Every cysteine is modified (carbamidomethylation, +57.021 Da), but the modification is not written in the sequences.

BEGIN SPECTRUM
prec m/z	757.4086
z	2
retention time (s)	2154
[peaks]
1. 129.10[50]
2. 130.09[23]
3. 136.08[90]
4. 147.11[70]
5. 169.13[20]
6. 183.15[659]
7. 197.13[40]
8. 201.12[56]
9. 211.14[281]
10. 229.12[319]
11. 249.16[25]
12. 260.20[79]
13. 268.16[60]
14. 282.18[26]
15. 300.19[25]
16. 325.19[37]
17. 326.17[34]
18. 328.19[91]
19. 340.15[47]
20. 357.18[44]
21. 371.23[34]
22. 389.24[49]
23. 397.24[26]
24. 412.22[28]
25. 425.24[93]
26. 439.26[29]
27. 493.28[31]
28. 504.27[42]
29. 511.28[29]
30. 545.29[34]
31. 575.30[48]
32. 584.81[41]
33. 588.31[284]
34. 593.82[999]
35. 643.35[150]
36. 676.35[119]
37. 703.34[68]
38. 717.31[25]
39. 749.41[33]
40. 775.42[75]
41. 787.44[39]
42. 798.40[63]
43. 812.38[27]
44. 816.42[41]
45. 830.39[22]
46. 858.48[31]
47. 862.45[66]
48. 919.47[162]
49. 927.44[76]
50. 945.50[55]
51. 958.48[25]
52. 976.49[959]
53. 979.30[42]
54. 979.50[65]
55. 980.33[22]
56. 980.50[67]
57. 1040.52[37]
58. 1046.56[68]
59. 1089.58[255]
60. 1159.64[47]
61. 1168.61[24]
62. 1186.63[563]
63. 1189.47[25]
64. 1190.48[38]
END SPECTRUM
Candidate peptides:
1. LDVPIGGSVTADEIK, high, 99%
PTMs: none
Calculated monoisotopic mass: 1512.8035 Da
Precursor error: -0.6 ppm
Explained intensity: 79%
Backbone bonds with an ion: 13 of 14
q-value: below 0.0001
Organism: Nezara viridula
Precursor neutral mass: 1512.803 Da
Residues the ladder does not order: L1-D2
Ion assignments: 147.11 -> y(1), 260.20 -> y(2), 389.24 -> y(3), 504.27 -> y(4), 575.30 -> y(5), 676.35 -> y(6), 775.42 -> y(7), 862.45 -> y(8), 919.47 -> y(9), 976.49 -> y(10), 1089.58 -> y(11), 545.29 -> y(11)++, 1186.63 -> y(12), 593.82 -> y(12)++, 643.35 -> y(13)++, 229.12 -> b(2), 328.19 -> b(3), 425.24 -> b(4), 129.10 -> y(1)-H2O, 130.09 -> y(1)-NH3, 371.23 -> y(3)-H2O, 958.48 -> y(10)-H2O, 1168.61 -> y(12)-H2O, 584.81 -> y(12)-H2O++, 201.12 -> a(2), 300.19 -> a(3), 397.24 -> a(4), 169.13 -> int. VP-CO, 183.15 -> int. PI-CO, 197.13 -> int. VP, 211.14 -> int. PI, 268.16 -> int. PIG, 325.19 -> int. PIGG, 412.22 -> int. PIGGS, 511.28 -> int. PIGGSV

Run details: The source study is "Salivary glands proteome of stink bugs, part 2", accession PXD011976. The sample analysed here came from Nezara viridula. Salivary gland proteomes of two phytophagous stink bugs, the invasive brown marmorated stink bug and the native southern green stink bug, were characterised by LC-MS/MS to compare salivary protein functions relevant to plant-insect interactions. This part of the dataset holds the southern green stink bug sample. Experimental condition: material: salivary glands; sex and stage: mature female; extract: soluble protein extract, trypsin digest. Digested with trypsin. The mass spectrometer was Q Exactive Plus.